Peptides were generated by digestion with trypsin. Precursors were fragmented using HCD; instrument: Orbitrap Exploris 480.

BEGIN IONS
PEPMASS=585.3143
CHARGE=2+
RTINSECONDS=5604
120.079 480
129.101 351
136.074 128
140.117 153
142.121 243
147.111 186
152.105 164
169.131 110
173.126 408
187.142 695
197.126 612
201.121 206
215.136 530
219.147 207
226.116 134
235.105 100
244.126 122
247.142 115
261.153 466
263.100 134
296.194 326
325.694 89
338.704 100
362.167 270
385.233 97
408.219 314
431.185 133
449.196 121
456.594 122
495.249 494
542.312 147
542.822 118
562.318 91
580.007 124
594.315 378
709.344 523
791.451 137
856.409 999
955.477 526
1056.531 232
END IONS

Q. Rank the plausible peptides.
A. LTVFDVSFNK - 0.99

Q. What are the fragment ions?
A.
ion	m/z
y1 +K	147.111
y2 +N	261.153
y3 +F	408.219
y4 +S	495.249
y5 +V	594.315
y6 +D	709.344
y7 +F	856.409
y8 +V	955.477
y9 +T	1056.531
b2 +LT	215.136
y1-H2O	129.101
y2-NH3	244.126
b2-H2O	197.126
b3-H2O	296.194
a2	187.142
int TV-CO	173.126
int TV	201.121
int VF-CO	219.147
int SF	235.105
int VF	247.142
int FD	263.100
int VFD	362.167
int FDVS	449.196
immonium F	120.079